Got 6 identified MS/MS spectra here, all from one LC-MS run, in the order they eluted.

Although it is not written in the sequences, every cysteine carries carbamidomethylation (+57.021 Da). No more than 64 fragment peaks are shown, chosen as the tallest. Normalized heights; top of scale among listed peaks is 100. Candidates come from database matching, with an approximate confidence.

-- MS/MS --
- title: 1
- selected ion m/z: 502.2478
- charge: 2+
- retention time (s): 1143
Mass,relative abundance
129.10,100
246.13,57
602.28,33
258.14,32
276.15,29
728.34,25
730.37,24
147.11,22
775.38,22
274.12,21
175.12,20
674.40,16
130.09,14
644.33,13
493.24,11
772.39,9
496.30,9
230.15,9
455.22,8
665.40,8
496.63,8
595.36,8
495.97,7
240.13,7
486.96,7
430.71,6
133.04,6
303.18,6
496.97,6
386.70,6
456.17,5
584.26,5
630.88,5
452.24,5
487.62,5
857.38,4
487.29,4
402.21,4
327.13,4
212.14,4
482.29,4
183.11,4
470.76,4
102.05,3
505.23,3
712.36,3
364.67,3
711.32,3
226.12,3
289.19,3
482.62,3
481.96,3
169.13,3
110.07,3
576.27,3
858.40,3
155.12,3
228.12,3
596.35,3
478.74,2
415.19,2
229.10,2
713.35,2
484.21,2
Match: CIKPNDEK
Certainty: 0.98
Next best: none in contention
Residues whose order the peaks leave open: C1-I2, N5-D6
Fragment ions: 102.05 [immonium E]; 129.10 [y1-H2O]; 130.09 [y1-NH3]; 133.04 [a1]; 147.11 [y1]; 246.13 [a2]; 258.14 [y2-H2O]; 274.12 [b2]; 276.15 [y2]; 327.13 [int(PND)]; 364.67 [b6 2+]; 402.21 [b3]; 455.22 [int(KPND)]; 456.17 [int(PNDE)]; 493.24 [p-H2O 2+]; 505.23 [y4]; 584.26 [y5-H2O]; 602.28 [y5]; 711.32 [b6-NH3]; 712.36 [y6-H2O]; 713.35 [y6-NH3]; 728.34 [b6]; 730.37 [y6]; 857.38 [b7]

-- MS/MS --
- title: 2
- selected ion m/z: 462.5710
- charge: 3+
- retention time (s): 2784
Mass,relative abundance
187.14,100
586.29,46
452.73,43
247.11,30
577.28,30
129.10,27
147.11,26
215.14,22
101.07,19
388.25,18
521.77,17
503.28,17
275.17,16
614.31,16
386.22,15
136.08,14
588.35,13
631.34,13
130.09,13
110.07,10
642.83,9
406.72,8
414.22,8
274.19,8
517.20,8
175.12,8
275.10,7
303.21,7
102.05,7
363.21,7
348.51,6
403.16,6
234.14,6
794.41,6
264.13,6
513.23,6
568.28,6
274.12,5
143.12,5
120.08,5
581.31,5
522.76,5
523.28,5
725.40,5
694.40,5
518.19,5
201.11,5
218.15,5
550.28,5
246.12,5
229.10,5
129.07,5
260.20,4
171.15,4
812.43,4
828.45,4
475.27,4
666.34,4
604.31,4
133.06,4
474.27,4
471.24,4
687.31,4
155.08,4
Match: TLETESHGLDRK
Certainty: 0.99
Next best: none in contention
Organism: Homo sapiens
Residues whose order the peaks leave open: G8-D10
Fragment ions: 102.05 [immonium E]; 110.07 [immonium H]; 129.10 [y1-H2O]; 130.09 [y1-NH3]; 147.11 [y1]; 187.14 [a2]; 215.14 [b2]; 303.21 [y2]; 363.21 [y6 2+]; 406.72 [y7 2+]; 471.24 [y8 2+]; 521.77 [y9 2+]; 577.28 [y10-H2O 2+]; 586.29 [y10 2+]; 588.35 [y5]; 642.83 [y11 2+]; 725.40 [y6]; 812.43 [y7]

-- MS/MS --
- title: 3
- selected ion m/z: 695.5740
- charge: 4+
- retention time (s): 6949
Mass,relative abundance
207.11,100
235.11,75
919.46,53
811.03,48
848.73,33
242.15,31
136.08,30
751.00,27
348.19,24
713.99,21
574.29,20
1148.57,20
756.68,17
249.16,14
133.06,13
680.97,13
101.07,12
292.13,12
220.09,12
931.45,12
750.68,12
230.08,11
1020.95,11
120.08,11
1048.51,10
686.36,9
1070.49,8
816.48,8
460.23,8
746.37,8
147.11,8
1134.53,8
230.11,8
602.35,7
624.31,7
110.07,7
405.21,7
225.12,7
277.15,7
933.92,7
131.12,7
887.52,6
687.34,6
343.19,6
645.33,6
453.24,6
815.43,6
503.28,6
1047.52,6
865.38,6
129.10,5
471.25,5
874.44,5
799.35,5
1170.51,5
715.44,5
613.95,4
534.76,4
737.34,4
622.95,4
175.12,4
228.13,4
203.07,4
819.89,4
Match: SFLYQVSSHEQSESTHGQTAPSTGGR at M+1
Certainty: 0.90
Next best: none in contention
Organism: Homo sapiens
Residues whose order the peaks leave open: S1-F2, E10-T15, P21-G25
Fragment ions: 101.07 [immonium Q]; 110.07 [immonium H]; 120.08 [immonium F]; 136.08 [immonium Y]; 175.12 [y1]; 207.11 [a2]; 228.13 [int(QV)]; 230.11 [int(QT)]; 235.11 [b2]; 249.16 [int(LY-CO)]; 277.15 [int(LY)]; 292.13 [int(YQ)]; 348.19 [b3]; 405.21 [int(LYQ)]; 534.76 [y11 2+]; 574.29 [y6]; 622.95 [y18 3+]; 645.33 [y7]; 680.97 [y20 3+]; 713.99 [y21 3+]; 746.37 [y8]; 756.68 [y22 3+]; 811.03 [y23 3+]; 848.73 [y24 3+]; 865.38 [y17 2+]; 874.44 [y9]; 931.45 [y10]; 933.92 [y18 2+]; 1020.95 [y20 2+]; 1070.49 [y21 2+]; 1134.53 [y22 2+]

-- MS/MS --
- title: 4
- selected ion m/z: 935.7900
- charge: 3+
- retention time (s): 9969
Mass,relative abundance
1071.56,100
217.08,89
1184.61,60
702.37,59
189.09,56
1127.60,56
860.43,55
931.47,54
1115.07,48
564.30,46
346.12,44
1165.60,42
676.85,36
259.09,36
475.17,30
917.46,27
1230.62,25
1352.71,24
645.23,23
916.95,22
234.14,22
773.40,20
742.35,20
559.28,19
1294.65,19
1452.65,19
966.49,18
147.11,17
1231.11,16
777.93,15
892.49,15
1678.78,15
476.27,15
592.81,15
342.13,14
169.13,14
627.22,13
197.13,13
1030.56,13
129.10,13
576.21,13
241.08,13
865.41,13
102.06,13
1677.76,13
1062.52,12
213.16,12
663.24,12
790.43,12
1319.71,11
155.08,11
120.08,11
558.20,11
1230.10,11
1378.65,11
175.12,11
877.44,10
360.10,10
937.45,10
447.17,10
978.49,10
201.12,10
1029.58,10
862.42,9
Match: SEEETSPLVTHQNPAGPVASAPELESK at M+1
Certainty: 0.90
Next best: none in contention
Organism: Homo sapiens
Residues whose order the peaks leave open: S1-E2, P7-L8, T10-N13, P14-A15, P17-V18, P22-E23, L24-E25
Fragment ions: 102.06 [immonium E]; 129.10 [y1-H2O]; 147.11 [y1]; 155.08 [int(GP)]; 169.13 [int(PV-CO)]; 189.09 [a2]; 197.13 [int(PV)]; 201.12 [int(VT)]; 213.16 [int(LV)]; 217.08 [b2]; 234.14 [y2]; 241.08 [int(EE-H2O)]; 259.09 [int(EE)]; 346.12 [b3]; 447.17 [a4]; 475.17 [b4]; 476.27 [y4]; 558.20 [b5-H2O]; 564.30 [y11 2+]; 576.21 [b5]; 592.81 [y12 2+]; 645.23 [b6-H2O]; 663.24 [b6]; 676.85 [y14 2+]; 702.37 [y6]; 773.40 [y7]; 860.43 [y8]; 916.95 [y18 2+]; 917.46 [y18 2+ isotope]; 931.47 [y9]; 937.45 [b18 2+]; 966.49 [y19 2+]; 1071.56 [y21 2+]; 1115.07 [y22 2+]; 1127.60 [y11]; 1165.60 [y23 2+]; 1184.61 [y12]; 1230.10 [y24 2+]; 1294.65 [y25 2+]; 1352.71 [y14]; 1452.65 [b13]; 1677.76 [b16]

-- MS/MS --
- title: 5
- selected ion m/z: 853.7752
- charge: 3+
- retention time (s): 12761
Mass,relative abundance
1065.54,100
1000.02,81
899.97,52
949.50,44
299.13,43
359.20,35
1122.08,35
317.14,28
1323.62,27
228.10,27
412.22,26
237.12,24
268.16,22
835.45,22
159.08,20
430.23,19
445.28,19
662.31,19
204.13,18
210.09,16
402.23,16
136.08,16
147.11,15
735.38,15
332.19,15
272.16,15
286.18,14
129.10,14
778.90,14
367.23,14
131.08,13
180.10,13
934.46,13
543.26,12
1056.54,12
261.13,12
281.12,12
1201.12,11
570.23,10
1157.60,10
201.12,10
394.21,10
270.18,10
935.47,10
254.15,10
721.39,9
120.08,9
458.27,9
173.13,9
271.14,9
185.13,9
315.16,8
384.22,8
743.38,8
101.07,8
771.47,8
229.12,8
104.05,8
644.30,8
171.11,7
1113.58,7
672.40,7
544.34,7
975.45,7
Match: GTSALMTVELDEERGAQVQVLQGK
Certainty: 0.99
Next best: none in contention
Organism: Homo sapiens
Residues whose order the peaks leave open: G1-T2, E12-Q17
Fragment ions: 101.07 [immonium Q]; 104.05 [immonium M]; 129.10 [y1-H2O]; 131.08 [a2]; 147.11 [y1]; 159.08 [b2]; 173.13 [int(TV-CO)]; 185.13 [int(AL)]; 201.12 [int(TV)]; 204.13 [y2]; 228.10 [b3-H2O]; 229.12 [int(VE)]; 254.15 [int(SAL-H2O)]; 272.16 [int(SAL)]; 299.13 [b4-H2O]; 315.16 [y3-NH3]; 317.14 [b4]; 332.19 [y3]; 402.23 [a5]; 412.22 [b5-H2O]; 430.23 [b5]; 445.28 [y4]; 543.26 [b6-H2O]; 544.34 [y5]; 644.30 [b7-H2O]; 662.31 [b7]; 672.40 [y6]; 721.39 [y13 2+]; 743.38 [b8-H2O]; 771.47 [y7]; 778.90 [y14 2+]; 835.45 [y15 2+]; 899.97 [y16 2+]; 949.50 [y17 2+]; 1000.02 [y18 2+]; 1056.54 [y19-H2O 2+]; 1065.54 [y19 2+]; 1113.58 [y20-NH3 2+]; 1122.08 [y20 2+]; 1157.60 [y21 2+]; 1201.12 [y22 2+]

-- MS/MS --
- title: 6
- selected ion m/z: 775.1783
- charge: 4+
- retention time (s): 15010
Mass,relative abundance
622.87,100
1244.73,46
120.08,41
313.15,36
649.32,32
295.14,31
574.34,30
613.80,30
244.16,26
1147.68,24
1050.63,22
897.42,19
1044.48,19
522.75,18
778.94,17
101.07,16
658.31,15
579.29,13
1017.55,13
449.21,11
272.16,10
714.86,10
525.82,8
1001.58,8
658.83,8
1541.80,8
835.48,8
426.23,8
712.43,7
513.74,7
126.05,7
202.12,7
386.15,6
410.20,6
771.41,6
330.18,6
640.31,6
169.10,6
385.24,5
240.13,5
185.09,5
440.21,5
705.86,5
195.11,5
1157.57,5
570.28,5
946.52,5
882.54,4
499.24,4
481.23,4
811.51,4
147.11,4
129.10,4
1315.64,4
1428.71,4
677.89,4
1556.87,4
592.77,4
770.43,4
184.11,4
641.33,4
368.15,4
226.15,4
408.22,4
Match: FGHSQTPAAFLSALLPSQPPPAAVNALGLPK
Certainty: 0.90
Next best: none in contention
Organism: Homo sapiens
Residues whose order the peaks leave open: F1-A9, S12-A13, P16-Q18, P21-A22, N25-L29
Fragment ions: 101.07 [immonium Q]; 120.08 [immonium F]; 129.10 [y1-H2O]; 147.11 [y1]; 169.10 [int(PA)]; 185.09 [int(PS)]; 195.11 [int(PP)]; 226.15 [y2-H2O]; 240.13 [int(PAA)]; 244.16 [y2]; 272.16 [int(LSA)]; 295.14 [int(PSQ-H2O)]; 313.15 [int(PSQ)]; 385.24 [int(LSAL)]; 410.20 [int(PSQP)]; 426.23 [int(LPSQ)]; 440.21 [b9-H2O 2+]; 449.21 [b9 2+]; 513.74 [b10-H2O 2+]; 522.75 [b10 2+]; 525.82 [y11 2+]; 570.28 [b11-H2O 2+]; 574.34 [y12 2+]; 579.29 [b11 2+]; 613.80 [b12-H2O 2+]; 622.87 [y13 2+]; 649.32 [b13-H2O 2+]; 705.86 [b14-H2O 2+]; 712.43 [y7]; 714.86 [b14 2+]; 770.43 [y16-NH3 2+]; 771.41 [b15 2+]; 778.94 [y16 2+]; 811.51 [y8]; 835.48 [y17 2+]; 882.54 [y9]; 897.42 [b9]; 1044.48 [b10]; 1050.63 [y11]; 1147.68 [y12]; 1157.57 [b11]; 1244.73 [y13]; 1315.64 [b13]; 1428.71 [b14]; 1541.80 [b15]; 1556.87 [y16]

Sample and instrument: The origin of the sample is Homo sapiens. The sample was digested using trypsin. The fragmentation method was HCD.